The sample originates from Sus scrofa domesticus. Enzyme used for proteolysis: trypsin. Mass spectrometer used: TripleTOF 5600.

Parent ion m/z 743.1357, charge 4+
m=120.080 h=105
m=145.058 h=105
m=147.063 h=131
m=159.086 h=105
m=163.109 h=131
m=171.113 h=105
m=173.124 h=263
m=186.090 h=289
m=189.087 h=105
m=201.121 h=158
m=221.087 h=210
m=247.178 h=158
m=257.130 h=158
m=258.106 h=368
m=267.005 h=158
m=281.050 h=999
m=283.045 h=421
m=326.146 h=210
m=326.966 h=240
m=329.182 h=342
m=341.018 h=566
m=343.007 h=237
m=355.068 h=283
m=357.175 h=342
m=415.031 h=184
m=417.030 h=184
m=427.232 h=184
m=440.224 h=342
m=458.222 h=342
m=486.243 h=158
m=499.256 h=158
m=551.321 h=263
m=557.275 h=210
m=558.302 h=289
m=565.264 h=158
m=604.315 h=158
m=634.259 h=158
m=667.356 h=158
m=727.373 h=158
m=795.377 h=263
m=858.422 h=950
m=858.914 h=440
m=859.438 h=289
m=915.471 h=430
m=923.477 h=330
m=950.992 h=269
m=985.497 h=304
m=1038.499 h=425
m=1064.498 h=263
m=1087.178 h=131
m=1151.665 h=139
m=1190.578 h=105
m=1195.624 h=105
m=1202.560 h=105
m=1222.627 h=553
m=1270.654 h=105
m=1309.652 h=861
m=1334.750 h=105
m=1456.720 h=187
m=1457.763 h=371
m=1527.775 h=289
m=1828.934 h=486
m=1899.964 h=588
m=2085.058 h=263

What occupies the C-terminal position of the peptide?
Residue: lysine (K).

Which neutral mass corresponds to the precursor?
Using (m/z − 1.00728) × 4, the mass is 2968.514 Da.

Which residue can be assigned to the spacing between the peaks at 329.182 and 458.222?
A difference of 129.040 is observed; it matches glutamate (E), residue mass 129.043.

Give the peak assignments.
120.080: imm. F | 201.121: b(2) | 329.182: b(3) | 357.175: int. QEV | 458.222: b(4) | 486.243: y(13)^3 | 551.321: y(5) | 795.377: y(7) | 858.422: y(16)^2 | 923.477: y(8) | 1038.499: y(9) | 1222.627: y(11) | 1309.652: y(12) | 1456.720: y(13) | 1527.775: y(14) | 1828.934: y(17) | 1899.964: y(18) | 2085.058: y(20)

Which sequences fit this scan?
SIQEVVAASGQALSTAFSALDKEDTGFVK - 99%

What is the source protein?
EF-hand calcium-binding domain-containing protein 6 (A0A8D1ZJ49), residues 910 to 938 (shared; other genes: 9).

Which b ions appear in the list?
b2, b3 and b4.

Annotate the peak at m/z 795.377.
The identity of the m/z 795.377 peak is y(7): the last 7 residues (EDTGFVK), charge 1+.